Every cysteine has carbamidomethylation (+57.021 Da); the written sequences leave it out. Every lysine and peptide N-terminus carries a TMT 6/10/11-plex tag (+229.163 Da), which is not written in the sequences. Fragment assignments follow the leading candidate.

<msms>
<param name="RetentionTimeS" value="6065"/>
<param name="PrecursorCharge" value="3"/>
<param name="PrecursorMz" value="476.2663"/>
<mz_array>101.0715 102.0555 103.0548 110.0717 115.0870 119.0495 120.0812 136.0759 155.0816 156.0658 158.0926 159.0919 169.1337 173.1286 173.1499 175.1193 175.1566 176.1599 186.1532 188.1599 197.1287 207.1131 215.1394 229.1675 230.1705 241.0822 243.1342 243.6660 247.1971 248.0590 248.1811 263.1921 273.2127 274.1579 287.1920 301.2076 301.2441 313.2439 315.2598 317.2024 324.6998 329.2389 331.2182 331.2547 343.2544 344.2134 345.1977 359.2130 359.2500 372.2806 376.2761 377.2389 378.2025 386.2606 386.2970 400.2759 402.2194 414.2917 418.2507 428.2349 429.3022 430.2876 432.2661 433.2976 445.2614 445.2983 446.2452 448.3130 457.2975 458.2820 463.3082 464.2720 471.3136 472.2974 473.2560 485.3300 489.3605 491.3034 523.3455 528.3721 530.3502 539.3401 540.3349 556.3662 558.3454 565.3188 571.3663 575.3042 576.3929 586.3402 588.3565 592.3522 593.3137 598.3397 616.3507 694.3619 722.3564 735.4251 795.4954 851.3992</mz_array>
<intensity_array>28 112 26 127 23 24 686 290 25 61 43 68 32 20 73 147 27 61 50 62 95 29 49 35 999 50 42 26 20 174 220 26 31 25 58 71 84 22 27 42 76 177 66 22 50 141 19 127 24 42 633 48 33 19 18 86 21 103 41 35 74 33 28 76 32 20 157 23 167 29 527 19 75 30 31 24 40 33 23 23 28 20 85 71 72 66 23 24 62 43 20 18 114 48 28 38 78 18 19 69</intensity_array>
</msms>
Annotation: {"y(1) +K": 376.2761, "y(2) +S": 463.3082, "y(3) +I": 576.3929, "b(1) +E": 359.2130, "b(2) +S": 446.2452, "b(3) +F": 593.3137, "b(4) +E": 722.3564, "b(5) +E": 851.3992, "y(1)-NH3": 359.2500, "y(2)-H2O": 445.2983, "y(4)-H2O++": 344.2134, "b(2)-H2O": 428.2349, "b(3)-H2O": 575.3042, "a(1)": 331.2182, "a(2)": 418.2507, "a(3)": 565.3188, "a(4)": 694.3619, "immonium E": 102.0555, "immonium F": 120.0812, "cleaved tag": 230.1705}
Interpretation: ESFEEISK (99%)
Theoretical neutral mass: 1425.7757 Da
Share of listed intensity explained: 48%
Backbone bonds with an ion: 7 of 7
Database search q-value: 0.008
Measured neutral mass: 1425.777 Da
Residues the ladder does not order: none

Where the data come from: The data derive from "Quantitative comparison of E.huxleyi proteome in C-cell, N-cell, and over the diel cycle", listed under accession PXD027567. Sample source (organism): Emiliania huxleyi. Digest: trypsin. Mass spectrometer Q Exactive HF, fragmentation HCD.